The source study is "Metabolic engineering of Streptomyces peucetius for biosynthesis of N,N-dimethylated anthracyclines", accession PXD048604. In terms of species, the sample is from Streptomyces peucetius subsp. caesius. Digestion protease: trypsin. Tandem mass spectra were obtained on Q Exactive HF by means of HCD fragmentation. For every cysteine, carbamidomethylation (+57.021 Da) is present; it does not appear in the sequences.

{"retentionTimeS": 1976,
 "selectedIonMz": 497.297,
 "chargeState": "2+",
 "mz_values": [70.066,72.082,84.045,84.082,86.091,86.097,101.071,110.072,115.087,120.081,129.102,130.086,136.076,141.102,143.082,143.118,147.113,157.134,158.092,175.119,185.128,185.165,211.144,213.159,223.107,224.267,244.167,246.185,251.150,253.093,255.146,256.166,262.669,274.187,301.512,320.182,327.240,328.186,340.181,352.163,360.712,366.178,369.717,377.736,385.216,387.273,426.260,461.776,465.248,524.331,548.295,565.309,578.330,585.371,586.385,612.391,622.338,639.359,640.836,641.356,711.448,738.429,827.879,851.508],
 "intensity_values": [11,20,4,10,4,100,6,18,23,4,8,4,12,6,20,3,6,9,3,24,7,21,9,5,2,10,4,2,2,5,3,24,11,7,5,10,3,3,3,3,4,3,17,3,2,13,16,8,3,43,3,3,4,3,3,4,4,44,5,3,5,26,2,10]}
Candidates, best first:
  AALVDHLVR [0.99]
Modifications: none
Molecular formula: C44H76N14O12
Bond coverage: 8 of 8
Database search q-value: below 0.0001
Neutral mass: 992.579 Da
Matched peaks:
  86.097 immonium L/I
  639.359 y5
  524.331 y4
  738.429 y6
  256.166 b3
  175.119 y1
  115.087 a2
  185.165 int. LV-CO
  72.082 immonium V
  143.082 b2
  110.072 immonium H
  369.717 y6^2+
  426.260 y7^2+
  387.273 y3
  262.669 y4^2+
  320.182 y5^2+
  851.508 y7
  157.134 int. AL-CO
  461.776 y8^2+
  274.187 y2
  185.128 int. AL
  213.159 int. LV
  253.093 int. DH
  360.712 b7^2+
  622.338 y5-NH3
  366.178 int. DHL
  465.248 int. LVDH
  158.092 y1-NH3
  328.186 int. LVD
  352.163 int. VDH
  251.150 int. HL